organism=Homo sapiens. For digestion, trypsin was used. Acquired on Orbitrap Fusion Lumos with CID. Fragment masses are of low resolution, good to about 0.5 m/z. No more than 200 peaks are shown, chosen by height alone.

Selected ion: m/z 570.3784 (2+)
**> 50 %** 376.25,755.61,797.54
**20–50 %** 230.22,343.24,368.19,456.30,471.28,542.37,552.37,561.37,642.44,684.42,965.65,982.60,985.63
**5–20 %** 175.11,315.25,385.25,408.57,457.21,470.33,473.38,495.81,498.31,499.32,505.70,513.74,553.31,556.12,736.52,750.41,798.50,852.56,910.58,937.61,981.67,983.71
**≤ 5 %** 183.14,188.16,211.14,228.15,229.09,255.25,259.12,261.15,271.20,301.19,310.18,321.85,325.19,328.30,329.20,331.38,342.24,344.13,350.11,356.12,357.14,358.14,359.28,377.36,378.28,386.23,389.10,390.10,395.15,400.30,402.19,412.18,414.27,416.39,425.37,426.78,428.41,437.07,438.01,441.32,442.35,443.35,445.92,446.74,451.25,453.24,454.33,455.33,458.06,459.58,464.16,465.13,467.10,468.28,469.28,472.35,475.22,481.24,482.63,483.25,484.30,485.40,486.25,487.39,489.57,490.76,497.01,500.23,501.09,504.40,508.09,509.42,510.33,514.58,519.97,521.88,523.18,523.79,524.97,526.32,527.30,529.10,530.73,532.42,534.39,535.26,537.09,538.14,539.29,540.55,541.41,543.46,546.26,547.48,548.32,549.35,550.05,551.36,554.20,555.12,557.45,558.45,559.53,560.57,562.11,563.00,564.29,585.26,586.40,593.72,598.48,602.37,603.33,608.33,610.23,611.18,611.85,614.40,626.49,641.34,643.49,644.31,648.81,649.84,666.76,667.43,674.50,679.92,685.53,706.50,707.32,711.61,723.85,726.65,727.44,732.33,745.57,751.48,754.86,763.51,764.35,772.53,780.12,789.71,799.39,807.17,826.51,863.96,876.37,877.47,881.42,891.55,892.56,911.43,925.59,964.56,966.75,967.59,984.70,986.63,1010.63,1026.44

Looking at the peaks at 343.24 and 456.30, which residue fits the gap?
Gap: 113.06 | Match: leucine or isoleucine (L/I) | Residue mass: 113.08

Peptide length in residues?
Length: 7 residues.

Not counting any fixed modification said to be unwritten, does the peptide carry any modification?
Yes. To be listed: a TMT 6/10/11-plex tag on the N-terminus.

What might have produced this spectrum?
(tmt)-LIWLPLR - confident, 99%

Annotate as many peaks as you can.
175.11 = y(1); 271.20 = y(2)-NH3; 315.25 = a(1); 343.24 = b(1); 368.19 = y(3)-NH3; 385.25 = y(3); 386.23 = y(3) 13C; 428.41 = a(2); 456.30 = b(2); 457.21 = b(2) 13C; 498.31 = y(4); 561.37 = prec-H2O^2; 614.40 = a(3); 642.44 = b(3); 643.49 = b(3) 13C; 684.42 = y(5); 685.53 = y(5) 13C; 755.61 = b(4); 797.54 = y(6); 798.50 = y(6) 13C; 852.56 = b(5); 937.61 = a(6); 965.65 = b(6); 966.75 = b(6) 13C